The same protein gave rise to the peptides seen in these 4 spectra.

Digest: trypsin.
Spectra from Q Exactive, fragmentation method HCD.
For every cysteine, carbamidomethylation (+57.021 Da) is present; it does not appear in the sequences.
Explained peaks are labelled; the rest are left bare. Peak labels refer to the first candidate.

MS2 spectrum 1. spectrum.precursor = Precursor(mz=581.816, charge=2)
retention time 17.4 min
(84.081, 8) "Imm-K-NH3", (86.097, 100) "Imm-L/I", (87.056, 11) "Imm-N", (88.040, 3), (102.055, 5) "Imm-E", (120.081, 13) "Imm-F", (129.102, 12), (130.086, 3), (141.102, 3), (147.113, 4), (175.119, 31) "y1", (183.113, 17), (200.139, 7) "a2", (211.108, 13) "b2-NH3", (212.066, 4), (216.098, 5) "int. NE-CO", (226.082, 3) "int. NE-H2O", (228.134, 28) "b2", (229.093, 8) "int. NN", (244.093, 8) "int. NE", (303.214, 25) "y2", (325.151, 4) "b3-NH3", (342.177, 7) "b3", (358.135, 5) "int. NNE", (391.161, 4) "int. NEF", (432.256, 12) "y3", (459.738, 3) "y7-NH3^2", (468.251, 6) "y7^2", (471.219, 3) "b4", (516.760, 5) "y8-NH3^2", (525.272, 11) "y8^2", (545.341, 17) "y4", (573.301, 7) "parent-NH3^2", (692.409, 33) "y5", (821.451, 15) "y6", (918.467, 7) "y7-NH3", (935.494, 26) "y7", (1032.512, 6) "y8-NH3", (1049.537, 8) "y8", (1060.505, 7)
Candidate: LNNEFIEKR
Conf.: firm, 99%

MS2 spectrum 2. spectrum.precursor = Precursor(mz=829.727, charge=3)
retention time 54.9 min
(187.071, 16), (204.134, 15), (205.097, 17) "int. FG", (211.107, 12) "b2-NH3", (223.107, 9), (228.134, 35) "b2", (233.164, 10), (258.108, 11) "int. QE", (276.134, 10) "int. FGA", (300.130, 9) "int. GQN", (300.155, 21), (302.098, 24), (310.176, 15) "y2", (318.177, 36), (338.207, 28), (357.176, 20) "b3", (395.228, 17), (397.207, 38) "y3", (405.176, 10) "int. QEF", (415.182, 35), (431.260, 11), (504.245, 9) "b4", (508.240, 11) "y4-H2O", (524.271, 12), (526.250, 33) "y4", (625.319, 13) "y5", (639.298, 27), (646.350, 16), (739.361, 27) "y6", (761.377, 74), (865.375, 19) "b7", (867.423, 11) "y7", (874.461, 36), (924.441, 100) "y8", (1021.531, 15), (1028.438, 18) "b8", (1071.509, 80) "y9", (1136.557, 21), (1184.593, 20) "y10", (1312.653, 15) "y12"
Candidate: VQEFMTEYFGALFGQNVESYK
Conf.: firm, 99%

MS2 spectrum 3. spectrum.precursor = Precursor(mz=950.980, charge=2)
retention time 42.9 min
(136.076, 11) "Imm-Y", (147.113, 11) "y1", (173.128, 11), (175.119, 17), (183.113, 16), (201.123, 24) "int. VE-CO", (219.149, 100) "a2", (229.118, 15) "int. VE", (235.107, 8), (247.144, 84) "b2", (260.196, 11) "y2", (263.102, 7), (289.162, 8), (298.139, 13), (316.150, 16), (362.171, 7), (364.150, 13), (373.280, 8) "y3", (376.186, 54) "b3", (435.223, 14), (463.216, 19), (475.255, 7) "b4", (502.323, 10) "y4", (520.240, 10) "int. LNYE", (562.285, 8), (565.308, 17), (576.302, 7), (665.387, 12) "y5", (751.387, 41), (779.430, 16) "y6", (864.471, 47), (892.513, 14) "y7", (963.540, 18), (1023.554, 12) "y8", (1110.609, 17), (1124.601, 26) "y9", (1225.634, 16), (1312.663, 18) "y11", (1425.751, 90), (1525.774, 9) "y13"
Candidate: FVEVNGMTMLNYEILK
Conf.: firm, 99%

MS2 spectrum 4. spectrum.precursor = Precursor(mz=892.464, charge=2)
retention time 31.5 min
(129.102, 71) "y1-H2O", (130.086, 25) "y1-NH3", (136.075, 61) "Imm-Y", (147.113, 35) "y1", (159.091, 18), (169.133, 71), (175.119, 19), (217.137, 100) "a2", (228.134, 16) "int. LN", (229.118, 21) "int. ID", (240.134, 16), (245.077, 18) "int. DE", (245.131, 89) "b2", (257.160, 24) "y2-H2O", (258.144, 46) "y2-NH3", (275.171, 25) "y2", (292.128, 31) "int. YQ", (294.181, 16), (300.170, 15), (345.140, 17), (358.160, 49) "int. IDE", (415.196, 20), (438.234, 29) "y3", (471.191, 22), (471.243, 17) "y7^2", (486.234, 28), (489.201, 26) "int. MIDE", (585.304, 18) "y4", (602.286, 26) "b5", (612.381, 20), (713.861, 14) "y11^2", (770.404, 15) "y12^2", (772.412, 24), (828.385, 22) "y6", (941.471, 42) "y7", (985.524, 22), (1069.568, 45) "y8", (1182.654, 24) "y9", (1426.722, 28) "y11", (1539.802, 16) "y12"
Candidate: LMIDEIKLNEFYQK
Conf.: good, 90%

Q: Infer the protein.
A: Lipoprotein (Cthe_1098, A3DEF1, Acetivibrio thermocellus).

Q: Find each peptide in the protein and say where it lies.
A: VQEFMTEYFGALFGQNVESYK (53-73), FVEVNGMTMLNYEILK (110-125), LNNEFIEKR (234-242), LMIDEIKLNEFYQK (391-404).

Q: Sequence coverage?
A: Coverage by residue: 60 of 429 (14%).